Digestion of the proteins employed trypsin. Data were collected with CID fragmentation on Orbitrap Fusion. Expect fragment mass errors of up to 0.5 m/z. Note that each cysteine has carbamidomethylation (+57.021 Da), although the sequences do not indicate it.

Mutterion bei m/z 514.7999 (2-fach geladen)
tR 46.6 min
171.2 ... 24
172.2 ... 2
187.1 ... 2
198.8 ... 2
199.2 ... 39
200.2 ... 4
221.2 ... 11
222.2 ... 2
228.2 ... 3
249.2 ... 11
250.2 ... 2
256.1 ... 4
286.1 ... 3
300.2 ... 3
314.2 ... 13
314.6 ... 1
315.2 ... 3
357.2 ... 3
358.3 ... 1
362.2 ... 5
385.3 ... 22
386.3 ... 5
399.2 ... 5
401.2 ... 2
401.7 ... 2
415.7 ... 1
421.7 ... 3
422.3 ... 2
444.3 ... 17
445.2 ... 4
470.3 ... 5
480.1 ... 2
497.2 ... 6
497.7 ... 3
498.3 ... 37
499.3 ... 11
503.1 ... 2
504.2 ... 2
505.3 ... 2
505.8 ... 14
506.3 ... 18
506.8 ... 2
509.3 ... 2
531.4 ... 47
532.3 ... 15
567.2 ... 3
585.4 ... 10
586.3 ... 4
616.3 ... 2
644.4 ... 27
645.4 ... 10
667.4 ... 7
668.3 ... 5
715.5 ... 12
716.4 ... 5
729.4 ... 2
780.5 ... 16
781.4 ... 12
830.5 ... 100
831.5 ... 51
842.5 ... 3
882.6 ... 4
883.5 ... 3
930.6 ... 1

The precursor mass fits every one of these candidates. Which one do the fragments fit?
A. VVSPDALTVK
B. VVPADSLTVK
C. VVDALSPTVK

Select C (VVDALSPTVK).

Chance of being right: 99%
Explained peaks: 830.5 = y8, 831.5 = y8 iso1, 531.4 = y5, 199.2 = b2, 498.3 = b5, 644.4 = y6, 171.2 = a2, 385.3 = b4, 444.3 = y4, 532.3 = y5 iso1, 505.8 = precursor-H2O²⁺, 314.2 = b3, 715.5 = y7, 499.3 = b5 iso1, 585.4 = b6, 645.4 = y6 iso1, 716.4 = y7 iso1, 386.3 = b4 iso1, 470.3 = a5, 882.6 = b9, 445.2 = y4 iso1, 586.3 = b6 iso1, 286.1 = a3, 883.5 = b9 iso1, 357.2 = a4, 567.2 = b6-H2O, 228.2 = y2-H2O